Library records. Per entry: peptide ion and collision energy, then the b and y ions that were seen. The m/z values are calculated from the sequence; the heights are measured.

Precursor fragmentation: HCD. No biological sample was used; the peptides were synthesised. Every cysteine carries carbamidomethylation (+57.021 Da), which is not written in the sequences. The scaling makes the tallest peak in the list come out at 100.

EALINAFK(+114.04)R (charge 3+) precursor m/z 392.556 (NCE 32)
(175.119,39) "y1" / (201.087,15) "b2" / (282.666,6) "y3++" / (314.171,10) "b3" / (318.185,8) "y4++" / (417.257,81) "y2"
(427.255,5) "b4" / (564.325,100) "y3" / (635.362,84) "y4" / (749.405,83) "y5" / (862.489,9) "y6"

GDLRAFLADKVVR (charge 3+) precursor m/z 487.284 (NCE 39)
(173.056,5) "b2" / (175.119,69) "y1" / (221.624,2) "b4++" / (251.179,20) "y4++" / (274.187,53) "y2" / (286.140,2) "b3"
(308.692,15) "y5++" / (330.677,7) "b6++" / (344.211,14) "y6++" / (373.256,100) "y3" / (400.753,4) "y7++" / (442.241,15) "b4"
(474.287,1) "y8++" / (501.351,67) "y4" / (509.806,2) "y9++" / (513.278,17) "b5" / (587.856,2) "y10++" / (616.378,47) "y5"
(660.346,45) "b6" / (687.415,36) "y6" / (773.430,18) "b7" / (800.499,6) "y7" / (844.468,4) "b8" / (959.495,8) "b9"

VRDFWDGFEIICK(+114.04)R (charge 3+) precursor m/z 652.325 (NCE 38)
(175.119,20) "y1" / (256.177,3) "b2" / (345.689,4) "y4++" / (352.679,3) "b5++" / (371.204,9) "b3" / (410.193,2) "b6++"
(417.257,12) "y2" / (438.704,4) "b7++" / (518.272,14) "b4" / (577.287,84) "y3" / (690.372,100) "y4" / (704.352,11) "b5"
(803.456,62) "y5" / (819.378,46) "b6" / (876.400,74) "b7" / (932.498,35) "y6" / (1023.468,23) "b8" / (1079.567,3) "y7"
(1136.588,3) "y8" / (1152.511,47) "b9" / (1251.615,2) "y9" / (1265.595,5) "b10"

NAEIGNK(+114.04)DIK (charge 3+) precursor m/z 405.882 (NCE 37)
(147.113,100) "y1" / (186.087,24) "b2" / (260.197,91) "y2" / (315.130,13) "b3" / (366.206,8) "y5++" / (375.224,32) "y3"
(394.717,4) "y6++" / (617.362,14) "y4" / (731.405,29) "y5" / (788.426,34) "y6" / (901.510,5) "y7"

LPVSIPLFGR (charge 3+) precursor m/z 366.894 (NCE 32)
(175.119,26) "y1" / (211.144,20) "b2" / (232.140,16) "y2" / (295.176,11) "y5++" / (379.209,100) "y3" / (397.245,15) "b4"
(492.293,56) "y4" / (493.295,16) "y9++" / (510.329,26) "b5" / (589.346,38) "y5" / (789.462,3) "y7" / (888.530,3) "y8"

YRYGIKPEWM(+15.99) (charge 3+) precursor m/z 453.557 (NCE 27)
(166.053,100) "y1" / (320.172,15) "b2" / (352.133,19) "y2" / (391.221,3) "b6++" / (439.748,7) "b7++" / (483.235,5) "b3"
(504.269,50) "b8++" / (540.257,40) "b4" / (578.228,26) "y4" / (597.309,80) "b9++" / (598.300,17) "y9++" / (653.341,95) "b5"
(706.323,21) "y5" / (781.436,53) "b6" / (1007.531,10) "b8"

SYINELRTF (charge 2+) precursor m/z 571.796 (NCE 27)
(166.086,4) "y1" / (251.103,57) "b2" / (267.134,7) "y2" / (364.187,7) "b3" / (423.235,13) "y3" / (438.732,3) "b7++"
(446.748,10) "y7++" / (478.230,2) "b4" / (528.280,2) "y8++" / (536.319,25) "y4" / (607.272,4) "b5" / (665.362,23) "y5"
(779.405,100) "y6" / (876.457,9) "b7" / (892.489,72) "y7" / (977.505,3) "b8"

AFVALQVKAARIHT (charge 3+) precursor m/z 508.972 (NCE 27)
(120.066,2) "y1" / (219.113,25) "b2" / (257.124,1) "y2" / (318.181,5) "b3" / (512.307,4) "y9++" / (568.849,13) "y10++"
(597.347,2) "y5" / (604.367,52) "y11++" / (653.901,100) "y12++" / (668.384,4) "y6" / (727.436,9) "y13++" / (796.479,5) "y7"
(895.547,3) "y8"